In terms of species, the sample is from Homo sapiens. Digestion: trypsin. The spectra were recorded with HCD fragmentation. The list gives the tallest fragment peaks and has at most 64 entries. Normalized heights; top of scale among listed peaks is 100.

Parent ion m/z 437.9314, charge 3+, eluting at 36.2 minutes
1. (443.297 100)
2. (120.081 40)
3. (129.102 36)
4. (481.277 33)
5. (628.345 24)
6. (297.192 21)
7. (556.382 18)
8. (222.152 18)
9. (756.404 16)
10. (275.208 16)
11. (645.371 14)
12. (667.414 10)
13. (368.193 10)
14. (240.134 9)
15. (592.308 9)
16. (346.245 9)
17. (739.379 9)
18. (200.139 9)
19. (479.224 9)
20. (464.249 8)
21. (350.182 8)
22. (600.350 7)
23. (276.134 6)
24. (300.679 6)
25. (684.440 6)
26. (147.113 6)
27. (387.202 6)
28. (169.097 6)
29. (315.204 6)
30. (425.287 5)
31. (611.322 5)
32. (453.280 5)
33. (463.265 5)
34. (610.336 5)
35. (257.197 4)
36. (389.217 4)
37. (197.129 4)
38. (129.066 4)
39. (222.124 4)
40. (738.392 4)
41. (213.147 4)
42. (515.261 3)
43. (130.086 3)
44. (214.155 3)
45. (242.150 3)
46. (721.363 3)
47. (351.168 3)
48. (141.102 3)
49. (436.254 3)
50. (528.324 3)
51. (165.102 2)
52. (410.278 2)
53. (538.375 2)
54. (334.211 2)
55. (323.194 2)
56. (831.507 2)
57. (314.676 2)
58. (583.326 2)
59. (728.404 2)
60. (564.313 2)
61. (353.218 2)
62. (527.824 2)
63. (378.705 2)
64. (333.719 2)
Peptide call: (pyro)-QKQLFQLPAKK (confidence 99%)
Mods: cyclisation to pyroglutamate on the N-terminus | Formula: C62H102N16O15 | Monoisotopic mass: 1310.7711 Da | Matched intensity: 85% | Protein match: Mortality factor 4-like protein 2 (MORF4L2, Q15014) | Protein's organism: Homo sapiens | Precursor neutral mass: 1310.772 Da | Order not shown by the fragments: Q1-K2
Identified fragments: 120.08 -> immonium F, 129.10 -> y1-H2O, 130.09 -> y1-NH3, 141.10 -> internal PA-CO, 147.11 -> y1, 169.10 -> internal PA, 200.14 -> internal AK, 214.16 -> internal QL-CO, 222.12 -> b2-H2O, 222.15 -> y4++, 240.13 -> b2, 242.15 -> internal QL, 257.20 -> y2-H2O, 275.21 -> y2, 276.13 -> internal FQ, 297.19 -> internal PAK, 314.68 -> b5++, 334.21 -> y6-NH3++, 346.25 -> y3, 350.18 -> b3-H2O, 351.17 -> b3-NH3, 368.19 -> b3, 378.71 -> b6++, 389.22 -> internal QLF, 410.28 -> internal LPAK, 425.29 -> y4-H2O, 443.30 -> y4, 453.28 -> a4, 463.27 -> b4-H2O, 464.25 -> b4-NH3, 481.28 -> b4, 556.38 -> y5, 600.35 -> a5, 610.34 -> b5-H2O, 611.32 -> b5-NH3, 628.35 -> b5, 667.41 -> y6-NH3, 684.44 -> y6, 728.40 -> a6, 738.39 -> b6-H2O, 739.38 -> b6-NH3, 756.40 -> b6, 831.51 -> y7